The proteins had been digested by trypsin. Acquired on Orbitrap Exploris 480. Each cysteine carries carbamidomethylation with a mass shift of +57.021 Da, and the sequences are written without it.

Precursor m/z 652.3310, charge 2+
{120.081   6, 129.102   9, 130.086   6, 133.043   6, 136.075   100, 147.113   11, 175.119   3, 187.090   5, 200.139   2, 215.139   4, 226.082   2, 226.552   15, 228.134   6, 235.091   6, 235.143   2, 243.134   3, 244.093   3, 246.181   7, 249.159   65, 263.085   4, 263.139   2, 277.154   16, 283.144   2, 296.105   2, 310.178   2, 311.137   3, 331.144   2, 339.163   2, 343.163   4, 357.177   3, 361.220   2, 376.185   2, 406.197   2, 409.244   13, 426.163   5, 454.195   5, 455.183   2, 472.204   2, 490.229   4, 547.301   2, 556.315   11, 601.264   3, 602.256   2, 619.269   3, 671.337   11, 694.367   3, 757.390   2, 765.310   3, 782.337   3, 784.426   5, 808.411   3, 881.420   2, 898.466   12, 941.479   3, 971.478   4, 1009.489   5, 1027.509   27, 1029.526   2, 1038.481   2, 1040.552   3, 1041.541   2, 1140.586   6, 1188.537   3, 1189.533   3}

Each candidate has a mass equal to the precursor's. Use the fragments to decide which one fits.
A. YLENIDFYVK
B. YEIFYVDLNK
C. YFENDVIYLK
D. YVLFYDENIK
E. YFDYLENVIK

A: YLENIDFYVK. Looking at matched b and y ions, we get 11 for A, 4 for B, 4 for C, 4 for D and 4 for E.

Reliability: secure, 99%
Peak assignments:
mz,ion
147.113,y1
246.181,y2
409.244,y3
556.315,y4
671.337,y5
784.426,y6
898.466,y7
1027.509,y8
1140.586,y9
277.154,b2
406.197,b3
129.102,y1-H2O
130.086,y1-NH3
1009.489,y8-H2O
249.159,a2
200.139,int(NI-CO)
215.139,int(LE-CO)
226.082,int(EN-H2O)
228.134,int(NI)
235.143,int(YV-CO)
243.134,int(LE)
244.093,int(EN)
263.139,int(YV)
283.144,int(FY-CO)
311.137,int(FY)
339.163,int(LEN-H2O)
343.163,int(NID)
357.177,int(LEN)
376.185,int(IDF)
426.163,int(DFY)
472.204,int(ENID)
490.229,int(NIDF)
120.081,imm(F)
136.075,imm(Y)
Likely co-fragmented peptide: LGCYNFWSVR (2+, m/z 651.31): y1 175.119, b3 331.144, y3 361.220, y4 547.301, y5 694.367, y6 808.411, y7 971.478